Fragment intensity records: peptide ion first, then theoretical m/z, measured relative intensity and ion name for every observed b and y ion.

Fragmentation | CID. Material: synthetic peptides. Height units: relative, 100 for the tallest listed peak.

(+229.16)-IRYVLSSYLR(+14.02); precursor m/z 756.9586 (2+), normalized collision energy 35
302.2187 7 y2
320.1767 2 y5²⁺
343.2543 14 b1
376.7187 12 y6²⁺
426.2529 2 y7²⁺
437.7892 3 b5²⁺
465.2820 4 y3
481.3052 3 b6²⁺
499.3554 19 b2
507.7846 5 y8²⁺
524.8213 37 b7²⁺
552.3140 10 y4
585.8351 17 y9²⁺
606.3529 49 b8²⁺
639.3461 54 y5
662.8950 100 b9²⁺
752.4301 1 y6
761.4871 3 b4
851.4985 17 y7
874.5712 8 b5
961.6032 5 b6
1014.5618 54 y8
1048.6353 15 b7
1170.6630 8 y9
1211.6986 40 b8
1324.7826 81 b9

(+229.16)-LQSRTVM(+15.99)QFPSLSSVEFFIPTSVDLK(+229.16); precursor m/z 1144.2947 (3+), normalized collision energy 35
376.2757 2 y1
489.3598 8 y2
494.7975 2 y7²⁺
604.3867 4 y3
668.8658 1 b9²⁺
703.4551 2 y4
760.9083 1 b11²⁺
790.4872 2 y5
817.4503 3 b12²⁺
860.9663 3 b13²⁺
891.5349 3 y6
904.4824 4 b14²⁺
914.5621 2 b6
954.0165 7 b15²⁺
956.0375 1 y15²⁺
988.5876 79 y7
1018.5378 24 b16²⁺
1048.0798 3 y17²⁺
1061.5975 1 b7
1092.0720 14 b17²⁺
1101.6716 16 y8
1165.6062 48 b18²⁺
1222.1483 100 b19²⁺
1248.7401 10 y9
1321.1985 2 b21²⁺
1336.7245 6 b9
1364.7145 2 b22²⁺
1395.8085 7 y10
1414.2488 3 b23²⁺
1471.7622 8 b24²⁺
1520.8093 1 b11
1524.8511 7 y11
1528.3042 2 b25²⁺
1623.9196 1 y12
1633.8933 2 b12
1710.9515 1 y13
1720.9254 1 b13
1797.9836 2 y14
1907.0258 1 b15

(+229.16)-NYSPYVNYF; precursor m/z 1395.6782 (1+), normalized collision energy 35
507.2765 23 b2
594.3085 68 b3
691.3613 3 b4
802.3770 13 y6
854.4246 76 b5
889.4091 3 y7
953.4930 100 b6
1052.4724 2 y8
1067.5359 99 b7
1230.5992 99 b8

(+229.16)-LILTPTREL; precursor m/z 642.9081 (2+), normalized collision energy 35
343.2543 67 b1
417.2456 5 y3
456.3383 67 b2
471.7846 2 y8²⁺
512.8395 67 b7²⁺
518.2933 2 y4
569.4224 70 b3
577.3608 56 b8²⁺
615.3461 56 y5
670.4701 72 b4
716.3937 53 y6
829.4778 81 y7
868.5705 14 b6
942.5618 100 y8

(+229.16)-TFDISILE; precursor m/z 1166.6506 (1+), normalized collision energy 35
478.2863 3 b2
593.3132 66 b3
706.3973 34 b4
793.4293 53 b5
836.4400 2 y7
906.5134 85 b6
1019.5975 100 b7

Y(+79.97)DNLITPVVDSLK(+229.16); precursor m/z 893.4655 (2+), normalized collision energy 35
359.0639 4 b2
376.2757 30 y1
445.2814 3 y6²⁺
473.1068 8 b3
489.3598 7 y2
544.3317 3 y8²⁺
576.3918 12 y3
586.1909 34 b4
600.8737 4 y9²⁺
657.4157 3 y10²⁺
691.4188 17 y4
699.2750 39 b5
714.4372 2 y11²⁺
771.9507 6 y12²⁺
790.4872 14 y5
800.3226 21 b6
897.3754 6 b7
986.6083 90 y7
996.4438 5 b8
1087.6560 100 y8
1095.5122 6 b9
1200.7401 13 y9
1210.5392 7 b10
1297.5712 2 b11
1313.8242 4 y10
1410.6553 6 b12
1427.8671 1 y11

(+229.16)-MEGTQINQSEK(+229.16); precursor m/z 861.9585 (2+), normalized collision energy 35
361.2107 27 b1
376.2757 67 y1
474.2716 2 y6²⁺
490.2533 68 b2
505.3183 19 y2
538.3009 1 y7²⁺
547.2748 18 b3
592.3503 55 y3
617.3354 3 y9²⁺
648.3224 22 b4
681.8568 2 y10²⁺
720.4089 23 y4
776.3810 72 b5
834.4518 100 y5
889.4651 55 b6
947.5359 42 y6
1003.5080 28 b7
1075.5945 25 y7
1131.5665 27 b8
1176.6422 17 y8
1218.5986 11 b9
1233.6637 76 y9
1347.6412 46 b10
1362.7063 37 y10

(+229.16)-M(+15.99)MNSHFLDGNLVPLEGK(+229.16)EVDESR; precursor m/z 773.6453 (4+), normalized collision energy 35
262.1510 3 y2
377.2056 5 b1
391.1936 10 y3
423.6936 15 b5²⁺
426.5560 2 y9³⁺
464.2507 3 y10³⁺
496.6016 3 y11³⁺
497.2278 18 b6²⁺
506.2205 2 y4
508.2461 2 b2
529.6245 2 y12³⁺
546.2983 2 y7²⁺
553.7698 7 b7²⁺
567.3191 2 y13³⁺
574.8091 7 y8²⁺
605.2889 3 y5
611.2833 20 b8²⁺
622.2890 4 b3
624.3406 2 y15³⁺
639.3304 8 y9²⁺
662.6829 3 y16³⁺
695.8724 6 y10²⁺
696.8156 19 b10²⁺
700.3776 3 y17³⁺
709.3210 17 b4
734.3315 4 y6
744.3988 100 y11²⁺
749.4004 9 y18³⁺
753.3575 57 b11²⁺
793.9330 32 y12²⁺
795.0867 11 y19³⁺
802.8918 21 b12²⁺
824.0974 1 y20³⁺
829.7640 3 b18³⁺
846.3799 10 b5
850.4750 14 y13²⁺
851.4182 4 b13²⁺
862.1117 3 y21³⁺
901.1292 6 b20³⁺
905.7918 2 y22³⁺
907.9602 13 b14²⁺
936.0072 40 y15²⁺
944.1434 3 b21³⁺
972.4814 5 b15²⁺
973.1541 5 b22³⁺
993.4484 42 b6
1000.9922 3 b16²⁺
1050.0627 33 y17²⁺
1091.5895 1 y7
1106.5325 1 b7
1123.5969 18 y18²⁺
1148.6108 2 y8
1390.7375 5 y10
1392.6238 2 b10
1487.7903 4 y11